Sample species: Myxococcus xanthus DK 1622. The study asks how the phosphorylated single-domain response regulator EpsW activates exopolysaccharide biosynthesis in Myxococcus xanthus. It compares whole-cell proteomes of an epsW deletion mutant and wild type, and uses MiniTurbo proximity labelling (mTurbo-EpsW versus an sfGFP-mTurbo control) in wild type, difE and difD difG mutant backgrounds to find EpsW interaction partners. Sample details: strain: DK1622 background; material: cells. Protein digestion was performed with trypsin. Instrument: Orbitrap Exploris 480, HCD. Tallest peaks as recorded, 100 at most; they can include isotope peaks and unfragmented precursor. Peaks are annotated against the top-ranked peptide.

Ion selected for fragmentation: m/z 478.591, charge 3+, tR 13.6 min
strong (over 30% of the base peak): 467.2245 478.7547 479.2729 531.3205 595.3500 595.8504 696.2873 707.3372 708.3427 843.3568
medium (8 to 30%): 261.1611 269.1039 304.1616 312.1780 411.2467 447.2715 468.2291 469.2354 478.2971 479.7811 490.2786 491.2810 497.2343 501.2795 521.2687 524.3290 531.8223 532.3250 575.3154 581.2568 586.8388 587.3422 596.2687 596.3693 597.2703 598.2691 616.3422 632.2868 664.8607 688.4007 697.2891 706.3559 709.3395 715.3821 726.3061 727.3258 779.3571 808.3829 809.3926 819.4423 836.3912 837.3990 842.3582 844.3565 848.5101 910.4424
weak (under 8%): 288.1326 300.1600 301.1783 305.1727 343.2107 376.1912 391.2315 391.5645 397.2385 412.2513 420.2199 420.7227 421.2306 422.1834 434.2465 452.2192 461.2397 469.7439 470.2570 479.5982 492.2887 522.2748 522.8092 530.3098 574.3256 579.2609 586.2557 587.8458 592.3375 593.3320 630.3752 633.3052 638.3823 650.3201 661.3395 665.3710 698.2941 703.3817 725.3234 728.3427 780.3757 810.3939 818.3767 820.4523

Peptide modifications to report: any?
No modifications to list.

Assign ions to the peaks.
y2 (312.1780), y3 (411.2467), y4 (524.3290), y5 (638.3823), y7 (848.5101), y9^2 (531.3205), y10^2 (595.3500), y10^3 (397.2385), b5 (586.2557), b8 (910.4424), y9-NH3^2 (522.8092), y10-NH3^2 (586.8388), b7-NH3 (779.3571), y3 isotope (412.2513), y9^2 isotope (531.8223), y9^2 2nd isotope (532.3250), y10-NH3^2 isotope (587.3422), y10-NH3^2 2nd isotope (587.8458), y10^2 isotope (595.8504)

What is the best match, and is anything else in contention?
DEQGRPLNIVHR
Posterior probability: 99%
Lower-ranked matches: nothing close
Probable co-eluting peptide: SRVFTDEEYER, 3+, precursor 477.56. Ions: y2 (304.1616), b3 (343.2107), y3 (467.2245), b4 (490.2786), y4 (596.2687), b6 (706.3559)